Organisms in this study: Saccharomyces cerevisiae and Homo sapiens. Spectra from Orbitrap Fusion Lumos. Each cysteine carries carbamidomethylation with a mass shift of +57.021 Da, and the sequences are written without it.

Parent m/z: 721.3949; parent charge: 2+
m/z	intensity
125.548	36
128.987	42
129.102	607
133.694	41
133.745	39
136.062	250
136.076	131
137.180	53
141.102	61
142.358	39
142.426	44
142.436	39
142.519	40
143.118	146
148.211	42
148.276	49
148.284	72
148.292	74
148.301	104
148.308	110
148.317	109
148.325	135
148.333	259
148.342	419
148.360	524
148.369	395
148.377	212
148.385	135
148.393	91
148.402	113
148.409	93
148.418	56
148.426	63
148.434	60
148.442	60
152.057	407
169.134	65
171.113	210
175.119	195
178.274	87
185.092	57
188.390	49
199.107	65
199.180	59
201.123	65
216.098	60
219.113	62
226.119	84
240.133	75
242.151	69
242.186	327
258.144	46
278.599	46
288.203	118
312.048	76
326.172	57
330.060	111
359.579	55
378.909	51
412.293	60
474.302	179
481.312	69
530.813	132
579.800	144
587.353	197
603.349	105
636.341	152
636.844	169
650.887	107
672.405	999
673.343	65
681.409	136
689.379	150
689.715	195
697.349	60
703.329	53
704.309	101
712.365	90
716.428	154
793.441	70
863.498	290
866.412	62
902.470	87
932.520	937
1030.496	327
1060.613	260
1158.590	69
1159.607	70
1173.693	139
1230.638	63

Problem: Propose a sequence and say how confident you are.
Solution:
* AVLKS[+79.9663]FLESVIR 99%

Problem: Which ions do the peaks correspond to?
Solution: 143.118 (a2) | 171.113 (b2) | 175.119 (y1) | 288.203 (y2) | 412.293 (b4) | 474.302 (y4) | 481.312 (b5-H3PO4) | 530.813 (y9-H3PO4++) | 579.800 (y9++) | 587.353 (y10-H3PO4++) | 603.349 (y5) | 636.341 (y10++) | 636.844 (y10++ isotope) | 672.405 (precursor-H3PO4++) | 716.428 (y6) | 863.498 (y7) | 932.520 (y8-H3PO4) | 1030.496 (y8) | 1060.613 (y9-H3PO4) | 1158.590 (y9) | 1159.607 (y9 isotope) | 1173.693 (y10-H3PO4)

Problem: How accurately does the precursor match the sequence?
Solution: Theoretical m/z 721.3944; mass error +0.7 ppm.

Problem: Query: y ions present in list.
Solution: y1, y2, y4, y5, y6, y7, y8, y9 and y10.

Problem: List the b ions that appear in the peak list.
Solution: b2 and b4.